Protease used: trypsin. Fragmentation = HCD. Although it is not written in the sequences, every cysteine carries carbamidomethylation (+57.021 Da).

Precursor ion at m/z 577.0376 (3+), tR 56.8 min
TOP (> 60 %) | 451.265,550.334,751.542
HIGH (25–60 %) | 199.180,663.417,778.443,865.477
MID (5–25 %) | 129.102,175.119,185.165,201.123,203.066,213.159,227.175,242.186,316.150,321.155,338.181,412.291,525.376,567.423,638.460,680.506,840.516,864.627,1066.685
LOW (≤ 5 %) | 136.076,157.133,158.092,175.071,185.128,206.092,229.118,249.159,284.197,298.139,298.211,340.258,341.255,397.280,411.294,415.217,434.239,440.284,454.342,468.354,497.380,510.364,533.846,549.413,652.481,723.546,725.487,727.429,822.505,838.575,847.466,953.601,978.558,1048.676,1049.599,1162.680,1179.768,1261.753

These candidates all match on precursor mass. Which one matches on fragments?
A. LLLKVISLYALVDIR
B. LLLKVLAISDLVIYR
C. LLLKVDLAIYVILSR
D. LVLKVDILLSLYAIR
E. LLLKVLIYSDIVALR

Choice B, LLLKVLAISDLVIYR. The b and y ion matches total 9 for A, 21 for B, 7 for C, 3 for D and 9 for E.

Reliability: almost certain
Ion assignments:
immonium Y	136.076
int. LA-CO	157.133
y1-NH3+	158.092
int. SD-CO	175.071
y1+	175.119
int. LA	185.128
int. VL-CO	185.165
a2+	199.180
int. IS	201.123
int. SD	203.066
int. VL	213.159
b2+	227.175
int. DL	229.118
int. LK	242.186
int. VLA	284.197
int. ISD-H2O	298.139
int. LAI	298.211
int. ISD	316.150
y2-NH3+	321.155
y2+	338.181
b3+	340.258
int. LKV	341.255
int. VLAI	397.280
int. KVLA	412.291
int. SDLV	415.217
y3-NH3+	434.239
y3+	451.265
b4+	468.354
b10++	533.846
b5-H2O+	549.413
y4+	550.334
b5+	567.423
y5+	663.417
b6+	680.506
a7+	723.546
b7+	751.542
y6+	778.443
y7-H2O+	847.466
b8+	864.627
y7+	865.477
y8+	978.558
b10-H2O+	1048.676
y9+	1049.599
b10+	1066.685
y10+	1162.680
b11+	1179.768
y11+	1261.753